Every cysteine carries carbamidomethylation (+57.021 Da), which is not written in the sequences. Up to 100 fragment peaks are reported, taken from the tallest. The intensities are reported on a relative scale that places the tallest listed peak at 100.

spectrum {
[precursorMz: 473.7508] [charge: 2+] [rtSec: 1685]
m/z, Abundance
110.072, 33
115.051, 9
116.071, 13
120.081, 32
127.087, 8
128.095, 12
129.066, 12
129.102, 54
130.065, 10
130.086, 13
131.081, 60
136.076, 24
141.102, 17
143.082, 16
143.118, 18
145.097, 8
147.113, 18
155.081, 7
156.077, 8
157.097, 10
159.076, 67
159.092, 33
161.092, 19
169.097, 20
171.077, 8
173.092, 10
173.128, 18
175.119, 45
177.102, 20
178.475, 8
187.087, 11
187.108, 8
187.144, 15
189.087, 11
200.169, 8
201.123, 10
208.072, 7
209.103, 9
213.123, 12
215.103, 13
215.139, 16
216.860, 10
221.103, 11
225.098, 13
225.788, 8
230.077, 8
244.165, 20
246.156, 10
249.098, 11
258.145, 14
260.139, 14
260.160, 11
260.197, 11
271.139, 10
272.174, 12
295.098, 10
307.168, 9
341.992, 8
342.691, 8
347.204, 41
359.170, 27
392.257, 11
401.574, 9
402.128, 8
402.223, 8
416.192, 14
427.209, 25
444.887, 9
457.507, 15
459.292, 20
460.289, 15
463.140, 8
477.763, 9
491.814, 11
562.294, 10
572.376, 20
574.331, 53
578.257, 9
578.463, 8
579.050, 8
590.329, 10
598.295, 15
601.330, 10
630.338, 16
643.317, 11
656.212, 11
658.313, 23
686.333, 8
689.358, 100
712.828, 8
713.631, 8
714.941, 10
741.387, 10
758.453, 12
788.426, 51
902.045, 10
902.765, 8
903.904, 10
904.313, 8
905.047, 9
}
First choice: SAVDNITAR
Estimated probability: 99%
Modifications: none
Chemical formula: C38H67N13O15
Monoisotopic mass: 945.4880 Da
Precursor mass error: -1.0 ppm
Matched intensity: 28%
Cleavages seen: 7 of 8
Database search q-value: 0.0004
From protein: Uncharacterized integral membrane protein (A0A0F7SY06)
Protein positions: 211-219
Order not shown by the fragments: S1-A2
Annotated peaks: 689.358: y6, 159.076: b2, 131.081: a2, 574.331: y5, 788.426: y7, 175.119: y1, 347.204: y3, 460.289: y4, 258.145: b3, 246.156: y2

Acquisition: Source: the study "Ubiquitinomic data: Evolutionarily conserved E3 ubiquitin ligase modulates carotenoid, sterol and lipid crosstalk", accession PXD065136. The sample was taken from Phaffia rhodozyma. The sample: strain: CBS 6938; genotype: wild type; material: cells; time: 12 h culture; extract: K-ε-GG ubiquitin remnant peptide enrichment. Digestion of the proteins employed trypsin. Measured on Q Exactive HF-X (HCD).